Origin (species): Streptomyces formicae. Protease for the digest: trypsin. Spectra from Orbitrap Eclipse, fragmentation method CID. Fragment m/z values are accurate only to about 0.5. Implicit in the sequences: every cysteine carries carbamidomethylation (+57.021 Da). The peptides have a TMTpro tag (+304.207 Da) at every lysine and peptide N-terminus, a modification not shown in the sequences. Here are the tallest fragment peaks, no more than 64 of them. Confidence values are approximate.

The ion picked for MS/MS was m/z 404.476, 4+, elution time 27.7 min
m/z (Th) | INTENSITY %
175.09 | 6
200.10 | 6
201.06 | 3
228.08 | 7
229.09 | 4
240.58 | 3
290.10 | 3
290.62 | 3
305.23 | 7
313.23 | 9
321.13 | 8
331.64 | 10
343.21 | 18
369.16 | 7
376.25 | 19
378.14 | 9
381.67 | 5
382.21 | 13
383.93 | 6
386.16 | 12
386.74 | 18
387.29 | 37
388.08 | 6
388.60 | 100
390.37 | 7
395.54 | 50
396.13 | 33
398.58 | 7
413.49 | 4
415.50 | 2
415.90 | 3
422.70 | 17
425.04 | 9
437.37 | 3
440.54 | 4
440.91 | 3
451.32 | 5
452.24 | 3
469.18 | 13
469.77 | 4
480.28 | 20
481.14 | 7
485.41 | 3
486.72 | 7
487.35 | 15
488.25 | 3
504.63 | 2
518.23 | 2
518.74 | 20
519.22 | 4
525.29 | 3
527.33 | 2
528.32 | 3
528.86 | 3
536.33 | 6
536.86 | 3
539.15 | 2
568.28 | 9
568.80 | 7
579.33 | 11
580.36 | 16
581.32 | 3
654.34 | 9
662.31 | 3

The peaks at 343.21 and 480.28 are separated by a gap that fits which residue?
For a gap of 137.07, the match is histidine (H), with residue mass 137.06.

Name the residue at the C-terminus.
Arginine, R.

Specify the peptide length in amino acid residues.
The peptide has 13 residues.

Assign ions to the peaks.
175.09 [y1], 343.21 [y3], 386.74 [b6-H2O^2+], 395.54 [b6^2+], 425.04 [b10^3+], 469.18 [b7^2+], 480.28 [y4], 481.14 [y4 isotope], 518.74 [b8^2+], 568.28 [b9^2+], 579.33 [y5]

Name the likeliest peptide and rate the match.
RGGGSAM(+15.99)VVHPAR (confidence 99%)

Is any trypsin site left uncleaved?
1, after R1.

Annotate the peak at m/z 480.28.
The ion at m/z 480.28 is y4, corresponding to the last 4 residues (HPAR), charge 1+.

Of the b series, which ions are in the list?
b6, b7, b8, b9 and b10.